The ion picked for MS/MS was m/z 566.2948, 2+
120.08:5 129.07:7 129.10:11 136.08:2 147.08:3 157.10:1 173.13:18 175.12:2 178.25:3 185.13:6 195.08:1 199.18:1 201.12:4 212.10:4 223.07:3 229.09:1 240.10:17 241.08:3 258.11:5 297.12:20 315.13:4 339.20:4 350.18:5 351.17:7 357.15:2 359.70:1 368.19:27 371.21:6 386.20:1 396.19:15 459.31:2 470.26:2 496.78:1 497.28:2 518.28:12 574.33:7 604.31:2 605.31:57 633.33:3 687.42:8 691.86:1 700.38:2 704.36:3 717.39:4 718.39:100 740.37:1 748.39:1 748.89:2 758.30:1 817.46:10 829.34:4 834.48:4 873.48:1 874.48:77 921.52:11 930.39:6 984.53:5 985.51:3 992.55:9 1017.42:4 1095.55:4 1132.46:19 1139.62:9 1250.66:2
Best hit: EQGVLSFWR(+10)
How sure: almost certain, 99%
Formula: C46[13C]6H76N10[15N]4O14; Precursor error: +0.2 ppm; Explained intensity: 67%; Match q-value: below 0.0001; Observed mass: 1130.575 Da; Order taken from the database: E1-Q2
Assigned peaks: y5 (718.39); y7 (874.48); y4 (605.31); b3-18 (297.12); LS-28 internal (173.13); b2-18 (240.10); b4-18 (396.19); y3 (518.28); GV-28 internal (129.10); y6 (817.46); y1 (185.13); y2 (371.21); b2 (258.11); y8-18 (984.53); imm(F) (120.08); LS internal (201.12); b3 (315.13); y8-17 (985.51); b2-17 (241.08); y5-18 (700.38); y5(2+) (359.70); GV internal (157.10)

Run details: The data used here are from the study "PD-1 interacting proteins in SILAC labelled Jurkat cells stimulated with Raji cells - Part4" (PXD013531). Sample species: Homo sapiens. The proteins had been digested by trypsin. Instrument used: Orbitrap Fusion Lumos. The peak lists were processed by MaxQuant, which moves fragments of known charge to their 1+ m/z.